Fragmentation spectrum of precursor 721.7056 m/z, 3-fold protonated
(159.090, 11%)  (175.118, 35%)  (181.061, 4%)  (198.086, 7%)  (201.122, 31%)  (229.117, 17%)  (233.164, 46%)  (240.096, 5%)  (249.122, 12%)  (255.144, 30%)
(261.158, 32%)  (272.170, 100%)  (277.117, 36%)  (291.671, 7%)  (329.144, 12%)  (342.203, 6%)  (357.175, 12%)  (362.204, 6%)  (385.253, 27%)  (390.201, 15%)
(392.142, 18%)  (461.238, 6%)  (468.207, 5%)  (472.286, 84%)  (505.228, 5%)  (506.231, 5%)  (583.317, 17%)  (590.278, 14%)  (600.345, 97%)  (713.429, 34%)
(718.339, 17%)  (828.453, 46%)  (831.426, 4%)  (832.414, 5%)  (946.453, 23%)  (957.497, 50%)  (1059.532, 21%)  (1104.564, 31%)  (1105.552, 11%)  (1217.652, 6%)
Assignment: LFEAEQLDLFEDIQSLPR, very high
Formula: C98H151N23O32 | Calculated monoisotopic mass: 2162.0895 Da | Error: +2.5 ppm | Share of listed intensity explained: 94% | From protein: Uncharacterized protein (TRIADDRAFT_56433, B3RY44) | Precursor neutral mass: 2162.095 Da | Stretches of unproven order: L1-F2
Fragment ions:
(159.090, 11%) [?]  (175.118, 35%) [y1]  (181.061, 4%) [?]  (198.086, 7%) [?]  (201.122, 31%) [int. SL]  (229.117, 17%) [int. LD]  (233.164, 46%) [a2]  (240.096, 5%) [?]  (249.122, 12%) [int. FE-CO]  (255.144, 30%) [y2-NH3]
(261.158, 32%) [b2]  (272.170, 100%) [y2]  (277.117, 36%) [int. FE]  (291.671, 7%) [y5-H2O++]  (329.144, 12%) [int. AEQ]  (342.203, 6%) [int. LDL]  (357.175, 12%) [int. QLD]  (362.204, 6%) [a3]  (385.253, 27%) [y3]  (390.201, 15%) [b3]
(392.142, 18%) [int. FED]  (461.238, 6%) [b4]  (468.207, 5%) [?]  (472.286, 84%) [y4]  (505.228, 5%) [int. DLFE]  (506.231, 5%) [?]  (583.317, 17%) [y5-NH3]  (590.278, 14%) [b5]  (600.345, 97%) [y5]  (713.429, 34%) [y6]
(718.339, 17%) [b6]  (828.453, 46%) [y7]  (831.426, 4%) [b7]  (832.414, 5%) [?]  (946.453, 23%) [b8]  (957.497, 50%) [y8]  (1059.532, 21%) [b9]  (1104.564, 31%) [y9]  (1105.552, 11%) [?]  (1217.652, 6%) [y10]

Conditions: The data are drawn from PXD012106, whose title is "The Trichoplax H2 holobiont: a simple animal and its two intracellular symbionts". The sample is from Trichoplax sp. H2. Sample conditions: material: whole animals. Protein cleavage by trypsin. Data were collected with HCD fragmentation on Q Exactive.